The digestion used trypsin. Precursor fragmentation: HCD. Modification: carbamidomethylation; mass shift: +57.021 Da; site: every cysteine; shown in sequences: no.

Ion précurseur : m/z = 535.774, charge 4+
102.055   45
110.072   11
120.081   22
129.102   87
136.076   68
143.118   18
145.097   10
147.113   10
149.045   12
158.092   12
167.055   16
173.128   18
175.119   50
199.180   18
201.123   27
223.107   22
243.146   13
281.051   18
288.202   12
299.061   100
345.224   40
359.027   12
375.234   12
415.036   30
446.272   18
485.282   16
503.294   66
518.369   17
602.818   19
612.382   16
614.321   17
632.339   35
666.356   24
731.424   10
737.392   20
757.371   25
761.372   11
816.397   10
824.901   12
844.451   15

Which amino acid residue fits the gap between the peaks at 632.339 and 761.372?
The spacing of 129.033 matches glutamate (E), whose residue mass is 129.043.

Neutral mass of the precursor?
Applying (m/z − 1.00728) × 4 yields 2139.067 Da.

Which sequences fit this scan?
ISYKDALDRSMVEEGTGLR (confident)

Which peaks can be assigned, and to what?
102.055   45 [E immonium]
110.072   11 [?]
120.081   22 [?]
129.102   87 [?]
136.076   68 [Y immonium]
143.118   18 [?]
145.097   10 [?]
147.113   10 [?]
149.045   12 [?]
158.092   12 [y1-NH3]
167.055   16 [?]
173.128   18 [a2]
175.119   50 [y1]
199.180   18 [?]
201.123   27 [b2]
223.107   22 [?]
243.146   13 [y5-H2O²⁺]
281.051   18 [?]
288.202   12 [y2]
299.061   100 [?]
345.224   40 [y3]
359.027   12 [?]
375.234   12 [?]
415.036   30 [?]
446.272   18 [y4]
485.282   16 [y5-H2O]
503.294   66 [y5]
518.369   17 [?]
602.818   19 [?]
612.382   16 [?]
614.321   17 [y6-H2O]
632.339   35 [y6]
666.356   24 [?]
731.424   10 [?]
737.392   20 [?]
757.371   25 [?]
761.372   11 [y7]
816.397   10 [?]
824.901   12 [y15²⁺]
844.451   15 [?]

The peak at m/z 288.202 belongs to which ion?
m/z 288.202 is identified as y2, representing the last 2 residues (LR), charge 1+.

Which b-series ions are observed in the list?
b2.

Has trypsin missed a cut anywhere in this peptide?
2 in total, after K4 and R9.

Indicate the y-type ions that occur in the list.
y1, y2, y3, y4, y5, y6, y7 and y15.